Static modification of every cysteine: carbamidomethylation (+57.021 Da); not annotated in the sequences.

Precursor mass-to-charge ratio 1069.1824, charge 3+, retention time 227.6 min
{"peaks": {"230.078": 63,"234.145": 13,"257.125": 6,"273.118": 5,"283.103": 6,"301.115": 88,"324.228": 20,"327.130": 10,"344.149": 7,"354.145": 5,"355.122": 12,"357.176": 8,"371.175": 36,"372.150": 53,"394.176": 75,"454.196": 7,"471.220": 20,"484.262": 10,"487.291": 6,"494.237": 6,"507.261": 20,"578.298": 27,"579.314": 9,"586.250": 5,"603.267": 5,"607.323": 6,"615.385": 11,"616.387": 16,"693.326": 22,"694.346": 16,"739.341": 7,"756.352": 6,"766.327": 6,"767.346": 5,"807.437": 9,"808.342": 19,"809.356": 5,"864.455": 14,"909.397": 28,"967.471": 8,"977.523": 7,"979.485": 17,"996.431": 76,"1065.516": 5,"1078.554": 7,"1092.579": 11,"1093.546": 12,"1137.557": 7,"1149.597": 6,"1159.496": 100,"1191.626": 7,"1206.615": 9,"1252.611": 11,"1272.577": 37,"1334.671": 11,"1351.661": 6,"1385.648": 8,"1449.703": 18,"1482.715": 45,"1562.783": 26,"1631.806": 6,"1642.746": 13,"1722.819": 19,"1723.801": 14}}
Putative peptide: DNAAVDGISLHLQDICPLLYSTDDAICSK with an M+1 precursor
Confidence in the match: 90%
Other candidates: none close
Modifications: only the fixed ones | Formula: C136H218N36O49S2 | Explained intensity: 76% | From protein: Nuclear pore complex protein Nup155 (NUP155, O75694) | Protein positions: 848-876 | Species: Homo sapiens | Neutral mass: 3204.525 Da (M+1 peak) | Order not fixed by the main ion series: D1-N2, G7-I8, S9-L12, P17-L18, T22-D23, S28-K29
Peak identities: b2 (230.078) | y2 (234.145) | internal NAA (257.125) | a3 (273.118) | b3-H2O (283.103) | b3 (301.115) | internal PLL (324.228) | b4-H2O (354.145) | b4-NH3 (355.122) | internal LQD (357.176) | internal ICP (371.175) | b4 (372.150) | y3 (394.176) | b5-NH3 (454.196) | b5 (471.220) | internal ICPL (484.262) | internal PLLY (487.291) | internal HLQD (494.237) | y4 (507.261) | y5 (578.298) | b6 (586.250) | y6 (693.326) | b8 (756.352) | y8 (909.397) | y9 (996.431) | y10 (1159.496) | b12 (1206.615) | y11 (1272.577) | b13 (1334.671) | b14 (1449.703) | y13 (1482.715) | b15 (1562.783) | y14 (1642.746) | b16 (1722.819)

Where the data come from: In terms of species, the sample is from Homo sapiens. Enzyme used for proteolysis: trypsin. Fragmentation was carried out by HCD.